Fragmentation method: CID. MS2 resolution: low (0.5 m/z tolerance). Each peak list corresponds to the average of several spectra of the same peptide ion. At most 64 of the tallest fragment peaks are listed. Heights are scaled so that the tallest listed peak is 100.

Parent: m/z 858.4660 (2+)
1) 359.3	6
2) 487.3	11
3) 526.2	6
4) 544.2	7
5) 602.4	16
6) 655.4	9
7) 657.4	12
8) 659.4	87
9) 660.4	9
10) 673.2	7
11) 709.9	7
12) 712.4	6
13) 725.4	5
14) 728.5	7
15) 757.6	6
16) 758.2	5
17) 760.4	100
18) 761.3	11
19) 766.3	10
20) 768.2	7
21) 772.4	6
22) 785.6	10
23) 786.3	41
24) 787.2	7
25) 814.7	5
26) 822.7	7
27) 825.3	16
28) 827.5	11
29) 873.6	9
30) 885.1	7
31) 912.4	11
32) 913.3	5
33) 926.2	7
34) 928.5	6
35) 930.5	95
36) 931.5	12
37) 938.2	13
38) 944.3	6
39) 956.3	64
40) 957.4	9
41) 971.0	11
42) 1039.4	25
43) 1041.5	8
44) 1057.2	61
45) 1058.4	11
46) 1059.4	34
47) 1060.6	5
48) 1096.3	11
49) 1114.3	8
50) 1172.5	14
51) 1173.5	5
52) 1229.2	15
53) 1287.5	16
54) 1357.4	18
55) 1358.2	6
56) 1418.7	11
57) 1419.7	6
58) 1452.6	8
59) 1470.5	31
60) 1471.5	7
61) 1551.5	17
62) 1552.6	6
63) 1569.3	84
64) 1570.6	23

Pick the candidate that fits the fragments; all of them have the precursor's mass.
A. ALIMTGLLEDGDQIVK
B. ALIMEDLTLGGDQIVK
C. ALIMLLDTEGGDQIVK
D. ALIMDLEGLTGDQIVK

It's D: ALIMDLEGLTGDQIVK. A count of matched b and y ions gives 14 for A, 17 for B, 15 for C and 23 for D.

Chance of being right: 0.99
Identified fragments: y3 = 359.3 | y4 = 487.3 | b5-H2O = 526.2 | b5 = 544.2 | y5 = 602.4 | b6 = 657.4 | y6 = 659.4 | y6+i = 660.4 | y13^2 = 709.9 | a7 = 758.2 | y7 = 760.4 | y7+i = 761.3 | y14^2 = 766.3 | b7-H2O = 768.2 | b7 = 786.3 | b7+i = 787.2 | b8-H2O = 825.3 | y8 = 873.6 | y9-H2O = 912.4 | a9 = 928.5 | y9 = 930.5 | y9+i = 931.5 | b9-H2O = 938.2 | b9 = 956.3 | b9+i = 957.4 | b10-H2O = 1039.4 | y10-H2O = 1041.5 | b10 = 1057.2 | y10 = 1059.4 | y10+i = 1060.6 | b11-H2O = 1096.3 | b11 = 1114.3 | y11 = 1172.5 | y11+i = 1173.5 | y12 = 1287.5 | b13 = 1357.4 | y13 = 1418.7 | y13+i = 1419.7 | b14-H2O = 1452.6 | b14 = 1470.5 | b14+i = 1471.5 | b15-H2O = 1551.5